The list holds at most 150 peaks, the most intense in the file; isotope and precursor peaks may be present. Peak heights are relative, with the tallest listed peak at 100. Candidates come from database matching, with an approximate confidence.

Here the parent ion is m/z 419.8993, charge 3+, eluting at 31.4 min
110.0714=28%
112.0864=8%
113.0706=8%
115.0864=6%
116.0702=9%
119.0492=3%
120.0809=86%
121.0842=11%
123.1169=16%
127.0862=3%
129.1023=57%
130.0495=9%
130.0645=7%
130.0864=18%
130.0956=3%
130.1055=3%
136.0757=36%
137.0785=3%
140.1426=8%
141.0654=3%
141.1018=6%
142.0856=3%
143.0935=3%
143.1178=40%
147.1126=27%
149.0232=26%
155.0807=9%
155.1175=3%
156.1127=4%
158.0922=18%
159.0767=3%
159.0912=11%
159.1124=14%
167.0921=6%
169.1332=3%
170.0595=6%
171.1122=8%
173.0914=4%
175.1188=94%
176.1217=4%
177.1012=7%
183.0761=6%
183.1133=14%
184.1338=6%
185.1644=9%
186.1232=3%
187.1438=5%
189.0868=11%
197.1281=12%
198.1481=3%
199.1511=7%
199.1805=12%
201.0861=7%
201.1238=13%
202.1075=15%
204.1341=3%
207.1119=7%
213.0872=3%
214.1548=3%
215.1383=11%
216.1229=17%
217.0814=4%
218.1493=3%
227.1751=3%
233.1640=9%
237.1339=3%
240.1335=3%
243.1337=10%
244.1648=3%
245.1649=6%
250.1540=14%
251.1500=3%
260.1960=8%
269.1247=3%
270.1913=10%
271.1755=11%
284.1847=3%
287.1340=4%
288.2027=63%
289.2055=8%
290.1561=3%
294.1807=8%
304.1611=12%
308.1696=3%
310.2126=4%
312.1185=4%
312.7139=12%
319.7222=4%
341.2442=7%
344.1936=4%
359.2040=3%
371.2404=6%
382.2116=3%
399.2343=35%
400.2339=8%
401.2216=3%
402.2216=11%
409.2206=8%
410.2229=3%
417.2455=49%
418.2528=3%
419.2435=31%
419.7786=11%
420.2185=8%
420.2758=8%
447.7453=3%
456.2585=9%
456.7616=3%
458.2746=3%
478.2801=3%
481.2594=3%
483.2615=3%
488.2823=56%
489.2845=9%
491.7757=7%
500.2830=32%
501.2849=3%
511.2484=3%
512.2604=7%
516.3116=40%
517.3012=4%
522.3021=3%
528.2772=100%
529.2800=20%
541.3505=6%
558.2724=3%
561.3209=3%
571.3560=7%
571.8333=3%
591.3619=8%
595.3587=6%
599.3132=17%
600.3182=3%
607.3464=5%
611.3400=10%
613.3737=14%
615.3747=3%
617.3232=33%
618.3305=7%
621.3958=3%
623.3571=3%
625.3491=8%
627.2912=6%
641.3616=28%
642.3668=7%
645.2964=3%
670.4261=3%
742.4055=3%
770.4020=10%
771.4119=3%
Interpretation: RIEELEAELR (99%)
Formula: C53H92N16O19 | Calculated mass: 1256.6725 Da | Precursor error: +2.9 ppm | Bonds covered: 8 of 9 | Organism: Homo sapiens | Neutral mass: 1256.676 Da | Order not fixed by the main ion series: R1-I2
Explained peaks: 112.09 is immonium R-NH3, 127.09 is b2-NH3^2, 158.09 is y1-NH3, 175.12 is y1, 176.12 is y1 M+1, 270.19 is b2, 271.18 is y2-NH3, 288.20 is y2, 289.21 is y2 M+1, 371.24 is a3, 382.21 is b3-NH3, 399.23 is b3, 400.23 is b3 M+1, 417.25 is y3, 418.25 is y3 M+1, 488.28 is y4, 489.28 is y4 M+1, 500.28 is a4, 501.28 is a4 M+1, 511.25 is b4-NH3, 528.28 is b4, 529.28 is b4 M+1, 599.31 is y5-H2O, 600.32 is y5-H2O M+1, 617.32 is y5, 618.33 is y5 M+1, 641.36 is b5, 642.37 is b5 M+1, 742.41 is a6, 770.40 is b6, 771.41 is b6 M+1

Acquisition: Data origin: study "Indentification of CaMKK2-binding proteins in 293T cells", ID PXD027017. The sample under study is from Homo sapiens. Flag immunoprecipitation from 293T cells overexpressing Flag-EV or Flag-CaMKK2; SDS-PAGE separation, in-gel digestion, peptide extraction; LC-MS/MS on Q Exactive; Proteome Discoverer 2.1. Conditions of this sample: strain: HEK293T; material: cells; genotype: Flag empty vector; treatment: pull-down control (Flag empty vector); extract: anti-Flag immunoprecipitate. Enzymatic digestion was performed using trypsin. Note that the data were acquired on Q Exactive with HCD fragmentation.